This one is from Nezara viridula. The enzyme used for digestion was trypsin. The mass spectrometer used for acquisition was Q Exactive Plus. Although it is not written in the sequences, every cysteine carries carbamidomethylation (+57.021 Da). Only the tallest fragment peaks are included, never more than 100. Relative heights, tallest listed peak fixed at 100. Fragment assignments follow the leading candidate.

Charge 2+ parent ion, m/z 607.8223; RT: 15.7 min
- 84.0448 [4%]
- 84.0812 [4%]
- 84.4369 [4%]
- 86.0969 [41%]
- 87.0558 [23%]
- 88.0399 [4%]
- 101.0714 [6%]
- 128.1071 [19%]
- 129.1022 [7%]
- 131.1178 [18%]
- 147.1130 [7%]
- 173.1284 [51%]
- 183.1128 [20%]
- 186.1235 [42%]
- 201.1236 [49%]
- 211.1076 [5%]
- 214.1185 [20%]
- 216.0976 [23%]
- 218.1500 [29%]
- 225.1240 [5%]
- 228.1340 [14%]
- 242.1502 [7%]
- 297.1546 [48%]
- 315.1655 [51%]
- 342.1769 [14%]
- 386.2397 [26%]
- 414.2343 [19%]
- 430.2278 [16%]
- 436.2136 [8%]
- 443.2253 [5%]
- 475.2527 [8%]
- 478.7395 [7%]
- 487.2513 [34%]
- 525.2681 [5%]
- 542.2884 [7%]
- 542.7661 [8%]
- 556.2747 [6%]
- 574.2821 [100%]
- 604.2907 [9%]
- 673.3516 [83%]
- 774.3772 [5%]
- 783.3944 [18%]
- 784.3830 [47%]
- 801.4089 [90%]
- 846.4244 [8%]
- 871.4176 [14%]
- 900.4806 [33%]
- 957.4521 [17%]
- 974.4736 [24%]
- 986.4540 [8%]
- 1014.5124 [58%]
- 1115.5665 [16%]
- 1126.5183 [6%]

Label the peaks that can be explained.
y1 147.1130 | y2 218.1500 | y4 430.2278 | y5 487.2513 | y6 574.2821 | y7 673.3516 | y8 801.4089 | y9 900.4806 | y10 1014.5124 | y11 1115.5665 | b2 201.1236 | b3 315.1655 | b4 414.2343 | b5 542.2884 | y1-H2O 129.1022 | y6-H2O 556.2747 | y8-H2O 783.3944 | y8-NH3 784.3830 | b2-H2O 183.1128 | b3-H2O 297.1546 | b5-NH3 525.2681 | a2 173.1284 | a4 386.2397 | NV-CO internal 186.1235 | NV internal 214.1185 | TN internal 216.0976 | VQ internal 228.1340 | NVQ internal 342.1769 | TNVQ internal 443.2253 | immonium Q-NH3 84.0448 | immonium K-NH3 84.0812 | immonium N 87.0558 | immonium D 88.0399 | immonium Q 101.0714

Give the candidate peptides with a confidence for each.
VTNVQVSGPDAK
P(correct): 99%